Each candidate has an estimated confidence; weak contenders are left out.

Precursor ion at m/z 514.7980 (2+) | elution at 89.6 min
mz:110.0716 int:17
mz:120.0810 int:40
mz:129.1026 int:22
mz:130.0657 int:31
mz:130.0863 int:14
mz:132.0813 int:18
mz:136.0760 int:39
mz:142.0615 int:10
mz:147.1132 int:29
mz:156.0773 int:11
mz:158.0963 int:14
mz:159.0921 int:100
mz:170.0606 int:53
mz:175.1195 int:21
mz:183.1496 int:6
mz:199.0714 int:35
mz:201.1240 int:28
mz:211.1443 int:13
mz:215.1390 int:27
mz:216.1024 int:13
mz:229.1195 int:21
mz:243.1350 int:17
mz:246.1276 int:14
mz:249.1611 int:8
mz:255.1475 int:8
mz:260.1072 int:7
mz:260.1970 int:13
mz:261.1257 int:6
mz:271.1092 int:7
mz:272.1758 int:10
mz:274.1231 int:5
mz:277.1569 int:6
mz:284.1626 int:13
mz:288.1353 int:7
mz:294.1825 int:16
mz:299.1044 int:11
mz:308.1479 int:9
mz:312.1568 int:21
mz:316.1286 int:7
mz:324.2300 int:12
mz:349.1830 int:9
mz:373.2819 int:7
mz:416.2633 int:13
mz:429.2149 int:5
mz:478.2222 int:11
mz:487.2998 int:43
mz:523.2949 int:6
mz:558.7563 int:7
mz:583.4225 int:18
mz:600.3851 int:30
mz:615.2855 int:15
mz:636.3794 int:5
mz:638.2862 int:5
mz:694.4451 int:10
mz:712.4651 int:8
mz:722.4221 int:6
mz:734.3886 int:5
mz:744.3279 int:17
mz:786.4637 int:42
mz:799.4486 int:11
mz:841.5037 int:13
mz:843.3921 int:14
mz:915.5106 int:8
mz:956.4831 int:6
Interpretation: LEWLAAAVR
Match confidence: confident
Modifications: none | Monoisotopic mass: 1027.5815 Da | Intensity explained: 28% | Bond coverage: 6 of 8 | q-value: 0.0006 | Protein: DUF155 domain-containing protein (A0A8R1WIQ8) | Observed mass: 1027.581 Da | Order taken from the database: A6-V8
Interpreted peaks:
  159.0921 imm(W)
  175.1195 y1
  215.1390 a2
  243.1350 b2
  416.2633 y4
  429.2149 b3
  487.2998 y5
  600.3851 y6
  786.4637 y7
  915.5106 y8
Another precursor seems to contribute: WEEPLLLK (2+, m/z 514.29): y1 147.1132, y2 260.1970, b2 316.1286, y3 373.2819, y5 583.4225, y6 712.4651, y7 841.5037

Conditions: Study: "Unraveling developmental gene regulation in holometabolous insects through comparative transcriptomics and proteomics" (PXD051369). Derived from Bombyx mori. Sample details: material: whole animal; time: pupa, day 3 post-pupation; stage: pupa. Digestion: trypsin. Instrument = Orbitrap Exploris 480; fragmentation = HCD.